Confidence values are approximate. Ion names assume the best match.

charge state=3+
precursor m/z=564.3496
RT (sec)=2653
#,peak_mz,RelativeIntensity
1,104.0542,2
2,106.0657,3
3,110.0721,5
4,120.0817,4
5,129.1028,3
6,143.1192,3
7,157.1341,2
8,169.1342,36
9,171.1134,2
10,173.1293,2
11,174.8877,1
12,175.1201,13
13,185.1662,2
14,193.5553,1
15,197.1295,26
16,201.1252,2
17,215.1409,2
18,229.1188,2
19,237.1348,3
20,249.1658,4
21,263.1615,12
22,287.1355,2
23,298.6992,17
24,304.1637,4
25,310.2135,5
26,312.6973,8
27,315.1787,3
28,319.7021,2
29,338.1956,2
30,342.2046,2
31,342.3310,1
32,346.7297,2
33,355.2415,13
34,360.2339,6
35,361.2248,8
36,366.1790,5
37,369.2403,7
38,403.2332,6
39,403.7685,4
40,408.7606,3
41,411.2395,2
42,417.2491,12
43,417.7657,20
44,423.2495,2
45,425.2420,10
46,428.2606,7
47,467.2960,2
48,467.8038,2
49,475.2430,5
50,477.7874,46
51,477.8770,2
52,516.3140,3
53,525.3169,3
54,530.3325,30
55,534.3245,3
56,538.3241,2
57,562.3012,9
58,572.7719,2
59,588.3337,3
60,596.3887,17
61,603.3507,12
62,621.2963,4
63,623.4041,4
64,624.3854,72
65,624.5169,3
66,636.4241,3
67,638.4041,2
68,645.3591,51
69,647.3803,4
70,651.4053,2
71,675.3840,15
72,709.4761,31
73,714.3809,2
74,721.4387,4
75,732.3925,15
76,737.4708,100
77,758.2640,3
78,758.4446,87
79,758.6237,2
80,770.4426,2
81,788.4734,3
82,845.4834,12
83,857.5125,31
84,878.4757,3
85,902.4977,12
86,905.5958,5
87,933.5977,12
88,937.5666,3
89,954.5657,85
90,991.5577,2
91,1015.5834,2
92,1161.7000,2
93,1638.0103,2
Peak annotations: 169.1342 [int PV-CO], 175.1201 [y1], 197.1295 [int PV], 201.1252 [int LD-CO], 229.1188 [int LD], 263.1615 [b5++], 287.1355 [y2-NH3], 304.1637 [y2], 310.2135 [int LPV], 312.6973 [b6++], 315.1787 [b3], 342.2046 [int LDL], 360.2339 [b7-H2O++], 369.2403 [b7++], 408.7606 [b8-H2O++], 411.2395 [b4-NH3], 417.2491 [y3], 417.7657 [b8++], 425.2420 [int PVLD], 428.2606 [b4], 467.2960 [b9++], 477.7874 [y8++], 525.3169 [b5], 530.3325 [y4], 534.3245 [y9++], 538.3241 [int PVLDL], 596.3887 [a6], 624.3854 [b6], 645.3591 [y5], 709.4761 [a7], 737.4708 [b7], 758.4446 [y6], 857.5125 [y7], 905.5958 [a9], 933.5977 [b9], 954.5657 [y8], 1161.7000 [b11]
Sequences that fit: {"TGRLPVLPVLDLIER": "99%"}
Modified residues: none; Molecular formula: C77H135N21O21; Calculated mass: 1690.0141 Da; Precursor error: +7.6 ppm; Backbone bonds with an ion: 12 of 14; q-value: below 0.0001; From protein: Probable butyrate kinase (buk, Q72EF0); Taxon: Nitratidesulfovibrio vulgaris; Observed mass: 1690.027 Da

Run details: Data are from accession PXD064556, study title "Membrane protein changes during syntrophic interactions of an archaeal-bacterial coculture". The study covers Nitratidesulfovibrio vulgaris str. Hildenborough and Methanococcus maripaludis S2. Experimental condition: material: whole cells; medium: CCMA medium, anaerobic, 37 °C; time: stationary phase. Peptides were generated by digestion with trypsin. Fragmentation was carried out by HCD, with Orbitrap Exploris 480 as the instrument.